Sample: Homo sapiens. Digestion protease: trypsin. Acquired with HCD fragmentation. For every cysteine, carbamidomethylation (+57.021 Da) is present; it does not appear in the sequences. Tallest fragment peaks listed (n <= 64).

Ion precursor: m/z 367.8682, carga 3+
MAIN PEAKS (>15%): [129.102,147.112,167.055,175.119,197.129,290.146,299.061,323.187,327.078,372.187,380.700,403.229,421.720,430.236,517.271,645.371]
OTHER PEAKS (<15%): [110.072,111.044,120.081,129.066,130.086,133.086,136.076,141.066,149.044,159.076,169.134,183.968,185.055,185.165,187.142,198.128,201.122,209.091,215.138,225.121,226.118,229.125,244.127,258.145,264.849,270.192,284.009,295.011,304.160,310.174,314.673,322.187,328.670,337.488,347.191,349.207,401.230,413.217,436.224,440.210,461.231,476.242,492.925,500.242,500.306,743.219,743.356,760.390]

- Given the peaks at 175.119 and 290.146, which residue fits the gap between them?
  The peaks are 115.027 apart, matching aspartate (D) with residue mass 115.027.

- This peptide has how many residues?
  Number of residues: 9.

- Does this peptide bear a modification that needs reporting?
  No, none to report.

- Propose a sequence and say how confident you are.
  ELVDKNIDR, confident, 99%

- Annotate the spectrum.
  175.12 (y1+) | 215.14 (a2+) | 225.12 (b2-H2O+) | 244.13 (internal DK) | 290.15 (y2+) | 314.67 (y5-NH3++) | 323.19 (y5++) | 372.19 (y6-NH3++) | 380.70 (y6++) | 403.23 (y3+) | 421.72 (y7-NH3++) | 430.24 (y7++) | 500.24 (y4-NH3+) | 517.27 (y4+) | 645.37 (y5+) | 760.39 (y6+)

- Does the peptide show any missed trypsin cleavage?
  Uncut after K5; total 1.

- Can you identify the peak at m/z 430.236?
  The ion y7++ accounts for m/z 430.236: the last 7 residues (VDKNIDR), charge 2+.

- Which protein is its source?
  Protein YIF1B (YIF1B, Q5BJH7), residues 94 to 102.

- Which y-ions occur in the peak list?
  y1, y2, y3, y4, y5, y6 and y7.